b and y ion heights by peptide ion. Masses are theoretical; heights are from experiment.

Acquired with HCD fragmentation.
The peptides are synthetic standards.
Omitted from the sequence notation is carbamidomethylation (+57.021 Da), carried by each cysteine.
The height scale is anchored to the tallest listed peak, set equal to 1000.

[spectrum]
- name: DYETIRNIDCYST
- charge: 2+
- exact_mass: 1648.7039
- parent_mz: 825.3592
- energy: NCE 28
[1120.527,1000] [b9]
[207.098,856] [y2]
[1280.558,782] [b10]
[1005.500,728] [b8]
[279.098,640] [b2]
[408.140,362] [b3]
[640.782,294] [b10++]
[1028.447,292] [y8]
[778.373,281] [b6]
[120.066,230] [y1]
[509.188,222] [b4]
[892.416,217] [b7]
[560.767,210] [b9++]
[1242.578,170] [y10]
[370.161,167] [y3]
[1443.621,166] [b11]
[765.830,143] [b12++]
[1141.531,110] [y9]
[530.192,102] [y4]
[503.254,74] [b8++]
[722.314,68] [b11++]
[1371.621,50] [y11]
[446.712,41] [b7++]
[645.218,35] [y5]
[622.272,26] [b5]

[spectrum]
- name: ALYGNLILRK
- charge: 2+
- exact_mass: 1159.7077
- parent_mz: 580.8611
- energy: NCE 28
[488.801,1000] [y8++]
[976.594,738] [y8]
[813.531,596] [y7]
[185.128,256] [b2]
[529.382,204] [y4]
[545.343,196] [y9++]
[756.509,152] [y6]
[642.466,133] [y5]
[416.298,115] [y3]
[407.269,99] [y7++]
[303.214,72] [y2]
[348.192,46] [b3]
[1014.609,38] [b9]
[632.340,35] [b6]
[147.113,34] [y1]
[378.758,28] [y6++]
[405.213,23] [b4]
[519.256,20] [b5]
[745.424,14] [b7]
[507.808,11] [b9++]
[1089.678,10] [y9]

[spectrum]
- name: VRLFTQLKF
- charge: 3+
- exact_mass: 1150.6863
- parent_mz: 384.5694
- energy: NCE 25
[516.329,1000] [b4]
[369.261,485] [b3]
[407.265,445] [y3]
[166.086,397] [y1]
[373.221,374] [b6++]
[294.181,367] [y2]
[535.324,347] [y4]
[636.372,248] [y5]
[617.377,238] [b5]
[256.177,193] [b2]
[309.192,177] [b5++]
[493.811,130] [b8++]
[858.520,66] [b7]
[745.436,60] [b6]
[268.166,43] [y4++]
[204.136,41] [y3++]

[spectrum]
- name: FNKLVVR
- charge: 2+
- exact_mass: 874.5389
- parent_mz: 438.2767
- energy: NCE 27
[486.340,1000] [y4]
[614.435,709] [y5]
[373.256,530] [y3]
[364.742,508] [y6++]
[262.119,261] [b2]
[307.721,238] [y5++]
[175.119,170] [y1]
[728.478,148] [y6]
[274.187,116] [y2]
[503.298,96] [b4]
[390.214,54] [b3]
[602.366,27] [b5]
[701.434,15] [b6]
[243.674,1] [y4++]

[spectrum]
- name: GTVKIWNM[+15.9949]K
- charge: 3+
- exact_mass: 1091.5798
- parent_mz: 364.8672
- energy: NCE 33
[707.354,1000] [y5]
[594.270,997] [y4]
[408.191,836] [y3]
[147.113,761] [y1]
[294.148,689] [y2]
[418.228,518] [y6++]
[159.076,451] [b2]
[835.449,171] [y6]
[258.145,156] [b3]
[467.763,151] [y7++]
[499.324,106] [b5]
[354.181,45] [y5++]